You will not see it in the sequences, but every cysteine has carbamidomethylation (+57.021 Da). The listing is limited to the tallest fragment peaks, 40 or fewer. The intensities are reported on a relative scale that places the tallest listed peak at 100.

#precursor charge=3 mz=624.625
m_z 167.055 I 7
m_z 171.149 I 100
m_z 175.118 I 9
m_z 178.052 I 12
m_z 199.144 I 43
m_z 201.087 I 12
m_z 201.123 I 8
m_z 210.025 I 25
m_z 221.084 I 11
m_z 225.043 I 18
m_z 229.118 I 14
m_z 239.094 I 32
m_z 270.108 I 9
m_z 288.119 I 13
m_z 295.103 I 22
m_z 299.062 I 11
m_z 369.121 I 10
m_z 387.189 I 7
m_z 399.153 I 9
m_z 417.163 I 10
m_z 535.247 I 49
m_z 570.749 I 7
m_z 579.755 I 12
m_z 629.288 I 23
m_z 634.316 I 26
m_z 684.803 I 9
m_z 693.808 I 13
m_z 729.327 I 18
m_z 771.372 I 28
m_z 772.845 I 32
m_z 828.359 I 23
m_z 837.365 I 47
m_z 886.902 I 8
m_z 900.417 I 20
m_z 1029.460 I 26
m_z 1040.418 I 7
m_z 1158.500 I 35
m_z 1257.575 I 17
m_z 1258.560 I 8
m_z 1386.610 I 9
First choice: VVESAEVEEEHVGSSER
ID confidence: secure
Modifications: none; Molecular formula: C76H122N22O33; Calculated monoisotopic mass: 1870.8545 Da; Intensity explained: 79%; Backbone bonds with an ion: 13 of 16; Order not shown by the fragments: G13-E16
Fragment assignments: 171.149 a2; 535.247 y5; 837.365 y15++; 199.144 b2; 1158.500 y10; 772.845 y14++; 771.372 y7; 634.316 y6; 1029.460 y9; 828.359 y15-H2O++; 629.288 y11++; 900.417 y8; 729.327 y13++; 1257.575 y11; 229.118 internal VE; 288.119 internal ESA; 693.808 y12++; 201.087 internal AE; 579.755 y10++; 417.163 internal ESAE; 1386.610 y12; 684.803 y12-H2O++; 175.118 y1; 270.108 internal ESA-H2O; 201.123 internal VE-CO; 886.902 y16++; 387.189 internal VESA; 570.749 y10-H2O++

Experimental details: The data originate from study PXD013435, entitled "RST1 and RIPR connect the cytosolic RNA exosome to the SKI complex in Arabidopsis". The biological material was derived from Arabidopsis thaliana. Flower buds lysed in Tris/NaCl/Triton buffer; anti-GFP (or anti-HA control) magnetic microbead IP on MACS columns; on-bead elution, trypsin digestion; nanoLC-MS/MS on EASY-nLC 1000 with Q Exactive Plus. Sample details: strain: Col-0; material: flower buds. Cleavage enzyme: trypsin.